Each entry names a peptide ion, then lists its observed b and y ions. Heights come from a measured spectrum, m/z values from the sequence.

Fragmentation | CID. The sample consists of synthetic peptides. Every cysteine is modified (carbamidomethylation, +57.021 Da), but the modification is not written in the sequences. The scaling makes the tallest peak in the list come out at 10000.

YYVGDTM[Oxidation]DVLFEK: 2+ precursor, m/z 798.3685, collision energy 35
276.155   300 y2
327.134   3601 b2
423.224   2000 y3
426.202   1200 b3
483.224   200 b4
536.308   2100 y4
557.260   100 y9++
585.771   100 y10++
598.251   700 b5
635.376   10000 y5
699.298   200 b6
716.837   1200 y12++
750.403   700 y6
846.334   200 b7
897.439   900 y7
961.361   500 b8
998.486   2000 y8
1060.429   800 b9
1113.513   1700 y9
1170.535   9199 y10
1173.513   1200 b10
1269.603   4700 y11
1320.582   600 b11
1449.624   500 b12

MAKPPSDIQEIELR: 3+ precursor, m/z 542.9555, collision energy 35
175.119   900 y1
203.085   500 b2
265.668   200 y4++
288.203   2100 y2
330.190   200 y5++
331.180   900 b3
364.176   1100 b7++
394.219   2800 y6++
417.246   4199 y3
420.718   5000 b8++
428.233   200 b4
450.761   800 y7++
484.747   8599 b9++
508.275   500 y8++
525.285   2300 b5
530.330   6401 y4
549.268   300 b10++
600.317   100 y10++
605.810   1400 b11++
612.317   200 b6
648.843   4399 y11++
659.372   10000 y5
670.332   1200 b12++
712.891   5098 y12++
726.874   400 b13++
727.344   2900 b7
748.409   6099 y13++
787.431   6001 y6
840.428   4099 b8
900.515   200 y7
968.487   600 b9
1097.530   200 b10

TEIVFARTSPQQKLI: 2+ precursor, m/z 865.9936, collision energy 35
344.182   700 b3
373.281   500 y3
443.250   500 b4
459.756   200 b8++
501.340   300 y4
551.798   100 b10++
571.338   100 y10++
590.318   200 b5
615.828   200 b11++
629.398   400 y5
644.872   500 y11++
661.356   200 b6
679.857   900 b12++
694.406   800 y12++
726.451   2000 y6
743.904   500 b13++
750.948   2400 y13++
800.446   10000 b14++
813.483   500 y7
815.470   200 y14++
817.457   1700 b7
914.531   300 y8
918.504   1200 b8
1005.536   6401 b9
1070.632   800 y9
1141.669   1100 y10
1230.648   1801 b11
1288.737   1200 y11
1358.706   2300 b12
1387.806   400 y12
1486.801   300 b13

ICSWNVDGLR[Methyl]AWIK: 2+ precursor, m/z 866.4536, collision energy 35
260.197   200 y2
274.122   400 b2
361.154   200 b3
446.276   200 y3
517.313   900 y4
608.301   200 b10++
643.819   300 b11++
661.276   300 b5
686.380   1200 y11++
687.430   1100 y5
729.896   3101 y12++
736.859   900 b12++
760.345   400 b6
793.401   1100 b13++
800.514   900 y6
809.912   1600 y13++
857.536   10000 y7
875.372   300 b7
932.393   100 b8
972.562   2000 y8
1071.631   900 y9
1185.674   1500 y10
1215.594   800 b10
1286.631   700 b11
1371.753   300 y11
1458.785   1300 y12
1472.710   800 b12
1585.794   800 b13

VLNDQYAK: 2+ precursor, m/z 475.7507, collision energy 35
147.113   200 y1
213.160   2600 b2
218.150   200 y2
327.203   300 b3
369.674   200 y6++
381.213   300 y3
426.217   600 y7++
442.230   300 b4
509.272   400 y4
624.299   900 y5
733.352   100 b6
738.342   10000 y6
804.389   300 b7
851.426   800 y7

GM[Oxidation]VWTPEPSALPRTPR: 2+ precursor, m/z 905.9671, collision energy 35
272.172   411 y2
304.133   274 b3
373.219   548 y3
449.267   274 y8++
490.212   548 b4
497.793   6714 y9++
529.320   137 y4
591.260   1096 b5
610.841   5205 y11++
626.373   1233 y5
661.365   1918 y12++
719.861   274 b13++
739.457   548 y6
754.404   1096 y13++
803.939   1370 y14++
810.494   685 y7
817.355   1644 b7
818.911   548 b15++
877.456   959 y15++
897.526   4246 y8
994.579   10000 y9
1123.622   137 y10
1185.561   685 b11
1220.675   2739 y11
1321.722   548 y12
1438.715   548 b13
1507.802   137 y13
1539.762   548 b14
1636.815   274 b15

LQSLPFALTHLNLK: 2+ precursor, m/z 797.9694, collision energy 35
242.150   400 b2
329.182   700 b3
374.240   200 y3
442.266   300 b4
487.324   300 y4
577.340   1300 y10++
611.353   200 b11++
624.383   600 y5
633.882   700 y11++
668.375   400 b12++
677.398   1899 y12++
724.917   200 b13++
725.430   1200 y6
741.427   300 y13++
757.424   200 b7
838.515   800 y7
909.552   600 y8
1056.620   400 y9
1108.615   200 b10
1153.673   10000 y10
1221.699   400 b11
1266.757   400 y11
1335.742   300 b12
1353.789   1500 y12
1448.826   200 b13

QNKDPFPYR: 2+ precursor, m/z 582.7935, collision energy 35
175.119   500 y1
243.109   200 b2
291.655   100 y4++
292.145   100 b5++
338.182   100 y2
371.204   500 b3
435.235   800 y3
461.743   500 y7++
486.231   2800 b4
518.764   700 y8++
679.356   10000 y5
730.352   100 b6
794.383   1300 y6
922.478   500 y7
990.468   300 b8

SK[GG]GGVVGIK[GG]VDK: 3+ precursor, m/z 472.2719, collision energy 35
147.113   700 y1
222.614   200 b4++
262.140   3799 y2
272.148   300 b5++
302.177   900 y4++
321.682   1100 b6++
330.177   1200 b2
350.193   500 b7++
358.719   2800 y5++
361.208   4399 y3
387.199   6602 b3
406.735   900 b8++
436.764   4600 y7++
444.220   1400 b4
486.298   400 y8++
514.809   1500 y9++
527.804   3000 b9++
543.289   10000 b5
577.338   1899 b10++
603.346   8398 y4
634.852   4600 b11++
642.357   6099 b6
664.388   300 y11++
699.378   4299 b7
716.430   2200 y5
773.452   6201 y6
812.462   1899 b8
872.520   200 y7

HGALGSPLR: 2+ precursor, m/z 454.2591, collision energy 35
175.119   723 y1
195.088   4458 b2
266.125   2771 b3
379.209   3613 b4
385.256   723 y3
436.230   1445 b5
472.288   964 y4
523.262   602 b6
529.309   6387 y5
642.393   6504 y6
713.430   7227 y7
733.399   964 b8
770.452   10000 y8

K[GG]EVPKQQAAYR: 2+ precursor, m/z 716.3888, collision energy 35
338.182   200 y2
372.188   1100 b2
409.219   300 y3
432.738   200 y7++
471.256   4199 b3
480.257   500 y4
481.264   400 y8++
530.799   1100 y9++
608.315   500 y5
736.374   1000 y6
824.462   200 b6
864.469   300 y7
952.521   200 b7
961.521   10000 y8
1023.558   200 b8
1060.590   1700 y9
1094.595   200 b9
1257.659   300 b10

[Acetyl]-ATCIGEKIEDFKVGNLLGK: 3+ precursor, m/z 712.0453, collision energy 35
204.134   200 y2
317.218   400 y3
375.133   700 b3
414.769   700 y8++
430.302   200 y4
488.217   10000 b4
544.345   400 y5
545.239   400 b5
545.816   1100 y10++
601.367   4399 y6
610.338   300 y11++
653.803   100 b11++
666.880   300 y12++
674.281   5200 b6
700.435   6499 y7
730.927   1600 y13++
767.385   900 b13++
795.895   700 b14++
802.376   400 b7
823.959   8701 y15++
828.530   900 y8
852.917   400 b15++
880.501   4199 y16++
909.459   300 b16++
915.460   800 b8
960.517   1801 y17++
966.001   300 b17++
975.599   600 y9
994.512   400 b18++
1011.040   700 y18++
1044.503   900 b9
1090.625   400 y10
1159.530   3601 b10
1219.668   300 y11
1306.598   400 b11
1332.752   200 y12

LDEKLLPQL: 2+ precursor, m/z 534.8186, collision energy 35
229.118   600 b2
260.160   300 y2
357.213   9702 y3
358.161   1200 b3
420.763   400 y7++
469.271   6299 b8++
470.297   4500 y4
478.277   5498 y8++
486.256   600 b4
599.340   1000 b5
712.424   10000 b6
809.477   500 b7
840.519   500 y7
937.535   1200 b8
955.546   1400 y8